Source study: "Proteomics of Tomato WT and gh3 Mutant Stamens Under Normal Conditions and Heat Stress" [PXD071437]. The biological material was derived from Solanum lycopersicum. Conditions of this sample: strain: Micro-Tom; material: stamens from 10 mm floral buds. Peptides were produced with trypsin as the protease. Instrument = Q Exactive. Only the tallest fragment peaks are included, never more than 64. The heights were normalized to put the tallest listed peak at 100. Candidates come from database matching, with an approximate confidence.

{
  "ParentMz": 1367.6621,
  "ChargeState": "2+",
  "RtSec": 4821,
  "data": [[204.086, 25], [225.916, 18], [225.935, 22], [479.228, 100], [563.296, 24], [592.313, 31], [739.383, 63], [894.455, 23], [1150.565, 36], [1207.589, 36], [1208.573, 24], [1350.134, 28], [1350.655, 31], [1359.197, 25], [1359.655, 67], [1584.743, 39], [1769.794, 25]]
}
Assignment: HTGPGILSMANAGPGTNGSQFFIC(+57.02)TAK - 0.90
Modified residues: carbamidomethylation on C24; Elemental formula: C118H184N34O37S2; Calculated mass: 2733.3003 Da; Precursor mass error: +3.4 ppm; Cleavages seen: 8 of 26; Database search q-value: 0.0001; Neutral mass: 2733.310 Da; Residues the ladder does not order: H1-I6, L7-M9, A10-A12, P14-F21, T25-K27
Peak labels: 479.23 y4; 563.30 b6; 592.31 y5; 739.38 y6; 894.46 b9; 1150.57 b12; 1207.59 b13; 1208.57 b24^2+; 1584.74 y15